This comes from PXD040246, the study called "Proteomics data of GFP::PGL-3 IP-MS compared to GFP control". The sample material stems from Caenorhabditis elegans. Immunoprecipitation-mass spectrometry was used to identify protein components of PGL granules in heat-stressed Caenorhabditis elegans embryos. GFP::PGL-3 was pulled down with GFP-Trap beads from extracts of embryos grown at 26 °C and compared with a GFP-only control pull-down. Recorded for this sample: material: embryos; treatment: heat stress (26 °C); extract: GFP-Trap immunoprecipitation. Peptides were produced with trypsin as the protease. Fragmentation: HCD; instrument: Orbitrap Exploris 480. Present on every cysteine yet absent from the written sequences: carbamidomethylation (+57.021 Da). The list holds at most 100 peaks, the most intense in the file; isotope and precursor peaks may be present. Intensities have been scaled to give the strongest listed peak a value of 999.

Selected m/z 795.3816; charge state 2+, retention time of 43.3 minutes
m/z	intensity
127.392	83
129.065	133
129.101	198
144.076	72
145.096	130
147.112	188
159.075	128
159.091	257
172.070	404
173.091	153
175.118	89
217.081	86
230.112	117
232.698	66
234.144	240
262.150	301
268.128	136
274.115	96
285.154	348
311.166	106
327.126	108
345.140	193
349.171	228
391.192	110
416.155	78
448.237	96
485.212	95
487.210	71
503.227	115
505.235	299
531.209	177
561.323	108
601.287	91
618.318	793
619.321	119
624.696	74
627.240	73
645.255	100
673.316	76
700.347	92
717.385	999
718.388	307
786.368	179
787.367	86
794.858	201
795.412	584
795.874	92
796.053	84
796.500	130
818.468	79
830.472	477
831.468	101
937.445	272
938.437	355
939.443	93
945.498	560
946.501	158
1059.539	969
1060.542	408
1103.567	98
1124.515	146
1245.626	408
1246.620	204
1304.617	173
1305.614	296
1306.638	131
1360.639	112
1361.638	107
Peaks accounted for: 175.118 is y1 +R, 262.150 is y2 +S, 391.192 is y3 +E, 505.235 is y4 +N, 618.318 is y5 +L, 717.385 is y6 +V, 830.472 is y7 +I, 945.498 is y8 +D, 1059.539 is y9 +N, 1245.626 is y10 +W, 1360.639 is y11 +D, 129.065 is b2 +AG, 230.112 is b3 +T, 345.140 is b4 +D, 645.255 is b6 +WN, 601.287 is y5-NH3, 327.126 is b4-H2O, 786.368 is p-H2O++, 159.075 is int(GT), 217.081 is int(TD), 416.155 is int(DWN), 159.091 is immonium W, 619.321 is y5 isotope, 718.388 is y6 isotope, 831.468 is y7 isotope, 946.501 is y8 isotope, 1060.542 is y9 isotope, 1246.620 is y10 isotope, 1361.638 is y11 isotope
Top hit: AGTDWNDIVLNESR
Estimated probability: 0.99
Elemental formula: C67H104N20O25; Mass error: +0.3 ppm; Matched intensity: 56%; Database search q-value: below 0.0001; Neutral mass: 1588.749 Da; Order not fixed by the main ion series: A1-G2